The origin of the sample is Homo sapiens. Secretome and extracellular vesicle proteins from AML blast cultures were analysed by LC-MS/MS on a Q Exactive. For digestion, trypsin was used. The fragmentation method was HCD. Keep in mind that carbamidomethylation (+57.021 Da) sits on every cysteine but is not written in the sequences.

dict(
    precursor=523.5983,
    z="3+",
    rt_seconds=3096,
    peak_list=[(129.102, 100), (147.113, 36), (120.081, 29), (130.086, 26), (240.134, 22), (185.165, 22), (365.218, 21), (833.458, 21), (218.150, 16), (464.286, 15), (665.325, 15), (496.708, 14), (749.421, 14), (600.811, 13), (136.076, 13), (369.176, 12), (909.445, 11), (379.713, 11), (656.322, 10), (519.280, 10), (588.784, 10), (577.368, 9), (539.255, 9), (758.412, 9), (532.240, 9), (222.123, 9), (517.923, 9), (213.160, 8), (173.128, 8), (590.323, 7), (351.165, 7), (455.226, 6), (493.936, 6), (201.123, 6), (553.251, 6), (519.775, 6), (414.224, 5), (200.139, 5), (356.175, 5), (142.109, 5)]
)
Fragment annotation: imm F 120.08, y1-H2O 129.10, y1-NH3 130.09, imm Y 136.08, y1 147.11, int LV-CO 185.17, y2-H2O 200.14, y2-NH3 201.12, int LV 213.16, y2 218.15, b2-H2O 222.12, b2 240.13, b3-H2O 351.17, y3 365.22, b3 369.18, y8^2+ 455.23, y4 464.29, b8^2+ 496.71, p-NH3^3+ 517.92, y9^2+ 519.28, b4 532.24, b9^2+ 553.25, y5 577.37, y10^2+ 600.81, y11-H2O^2+ 656.32, y11^2+ 665.33, y7 749.42, y8 909.45
Suggested sequence: (pyro)-QKEYKCGDLVFAK
How sure: confident, 99%
Modified residues: cyclisation to pyroglutamate on the N-terminus; Chemical formula: C71H109N17O21S; Intensity explained: 82%; Precursor neutral mass: 1567.773 Da; Order not fixed by the main ion series: Q1-K2, G7-D8